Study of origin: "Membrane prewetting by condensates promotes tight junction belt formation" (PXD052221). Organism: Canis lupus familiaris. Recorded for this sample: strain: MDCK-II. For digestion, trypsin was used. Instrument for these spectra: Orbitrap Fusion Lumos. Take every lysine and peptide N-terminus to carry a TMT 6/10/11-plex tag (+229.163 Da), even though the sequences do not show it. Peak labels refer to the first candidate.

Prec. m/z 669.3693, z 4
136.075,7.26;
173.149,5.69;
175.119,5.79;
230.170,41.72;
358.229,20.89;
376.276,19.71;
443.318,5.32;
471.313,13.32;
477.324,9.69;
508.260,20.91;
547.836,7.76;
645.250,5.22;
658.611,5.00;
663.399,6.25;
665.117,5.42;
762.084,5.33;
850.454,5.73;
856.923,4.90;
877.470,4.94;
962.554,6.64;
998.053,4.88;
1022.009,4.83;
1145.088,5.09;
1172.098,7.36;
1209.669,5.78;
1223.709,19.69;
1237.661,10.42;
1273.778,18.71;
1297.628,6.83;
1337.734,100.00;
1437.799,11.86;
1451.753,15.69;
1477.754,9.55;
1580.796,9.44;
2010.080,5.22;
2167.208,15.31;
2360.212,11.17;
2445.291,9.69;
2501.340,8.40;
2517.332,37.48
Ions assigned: 136.075: Imm-Y, 230.170: intact tag, 376.276: y1, 477.324: y2, 508.260: b2, 547.836: y5^2, 665.117: prec-NH3^4, 1209.669: a6, 1223.709: y6, 1237.661: b6, 1337.734: prec^2, 1437.799: y8, 1451.753: b8, 1580.796: b9, 2167.208: y12
Best hit: YDGKWEVDEMKETK
Confidence: strong
Formula: C109[13C]16H196N22[15N]4O35S
Mass error: -0.5 ppm
Backbone bonds with an ion: 6 of 13
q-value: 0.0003
Protein: Calnexin (CANX, P24643)
Species: Canis lupus
Observed mass: 2673.448 Da
Order not shown by the fragments: Y1-D2, G3-E6, V7-D8, M10-E12